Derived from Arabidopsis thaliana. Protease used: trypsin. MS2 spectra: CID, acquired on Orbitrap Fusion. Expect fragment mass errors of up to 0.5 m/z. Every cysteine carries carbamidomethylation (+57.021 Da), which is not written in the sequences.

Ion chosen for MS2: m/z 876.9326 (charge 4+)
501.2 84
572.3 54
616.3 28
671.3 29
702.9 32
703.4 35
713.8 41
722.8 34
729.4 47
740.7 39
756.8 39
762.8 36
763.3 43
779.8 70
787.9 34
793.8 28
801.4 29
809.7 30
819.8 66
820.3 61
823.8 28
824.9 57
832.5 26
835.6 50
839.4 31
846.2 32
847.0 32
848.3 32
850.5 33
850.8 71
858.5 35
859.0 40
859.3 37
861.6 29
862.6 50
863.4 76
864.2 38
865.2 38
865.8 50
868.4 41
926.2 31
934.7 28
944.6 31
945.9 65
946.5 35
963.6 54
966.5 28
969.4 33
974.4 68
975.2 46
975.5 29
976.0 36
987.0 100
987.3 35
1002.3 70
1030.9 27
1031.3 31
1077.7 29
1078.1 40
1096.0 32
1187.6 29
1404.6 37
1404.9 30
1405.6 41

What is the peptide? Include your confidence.
TGAEKEISQNEKELGEASAKPSEQEYVAPEQK (almost certain)

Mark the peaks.
y4 at 501.2 | y5 at 572.3 | b6 at 616.3 | y6 at 671.3 | b13(2+) at 722.8 | b7 at 729.4 | b9 at 944.6 | y8 at 963.6 | y18(2+) at 974.4 | b19(2+) at 987.0 | y19(2+) at 1031.3 | b30(3+) at 1077.7 | y20(2+) at 1096.0 | b11 at 1187.6 | y12 at 1404.6

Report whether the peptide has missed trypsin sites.
2; cleavage was missed after K5 and K12.

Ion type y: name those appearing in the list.
y4, y5, y6, y8, y12, y18, y19 and y20.

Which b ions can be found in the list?
b6, b7, b9, b11, b13, b19 and b30.

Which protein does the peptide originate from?
(thale cress) hypothetical protein (AT9943_LOCUS18664, A0A7G2F6T4), residues 431 to 462; it is shared, with other genes numbering 4.